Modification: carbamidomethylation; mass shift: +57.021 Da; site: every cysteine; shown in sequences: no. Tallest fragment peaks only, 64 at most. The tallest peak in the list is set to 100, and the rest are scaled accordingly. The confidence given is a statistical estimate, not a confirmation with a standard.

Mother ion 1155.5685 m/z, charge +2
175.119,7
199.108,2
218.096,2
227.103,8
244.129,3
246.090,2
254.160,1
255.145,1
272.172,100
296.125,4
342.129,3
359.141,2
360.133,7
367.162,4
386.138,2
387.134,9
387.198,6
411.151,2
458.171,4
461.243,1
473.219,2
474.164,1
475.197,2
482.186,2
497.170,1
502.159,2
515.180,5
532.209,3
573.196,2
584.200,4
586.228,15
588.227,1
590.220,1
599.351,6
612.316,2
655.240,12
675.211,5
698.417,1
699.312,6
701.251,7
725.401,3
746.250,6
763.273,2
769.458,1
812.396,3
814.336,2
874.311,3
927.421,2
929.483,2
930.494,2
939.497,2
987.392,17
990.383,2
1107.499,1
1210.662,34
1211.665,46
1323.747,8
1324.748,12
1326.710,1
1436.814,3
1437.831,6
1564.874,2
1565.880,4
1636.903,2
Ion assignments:
mz,ion
175.12,y1
199.11,internal-PE-CO
227.10,internal-PE
254.16,y2-H2O
255.15,y2-NH3
272.17,y2
342.13,internal-DPE
360.13,internal-CAQ
386.14,b3
387.13,internal-PEC
387.20,y3
458.17,internal-PECA
473.22,internal-CAQL
497.17,b4-H2O
502.16,internal-DPEC
515.18,b4
586.23,internal-PECAQ
599.35,y5
612.32,internal-PALCAV
675.21,b5
698.42,y6
699.31,internal-PECAQL
746.25,b6
769.46,y7
874.31,b7
929.48,y8
930.49,y8 iso1
987.39,b8
1210.66,y11
1211.67,y11 iso1
1323.75,y12
1324.75,y12 iso1
Proposed peptide: (ac)-MDPECAQLLPALCAVLVDPR - 99%
PTMs: acetylation on the N-terminus
Elemental formula: C99H164N26O31S3
Explained intensity: 79%
Bond coverage: 14 of 19
Protein match: Integrator complex assembly factor BRAT1 (BRAT1, Q6PJG6)
Observed mass: 2309.122 Da
Order not shown by the fragments: M1-P3, P10-L12, L16-V17

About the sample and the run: The sample was prepared from Homo sapiens. Sample conditions: strain: MCF7; material: cell line. The proteins were cleaved with trypsin. Precursor fragmentation: HCD.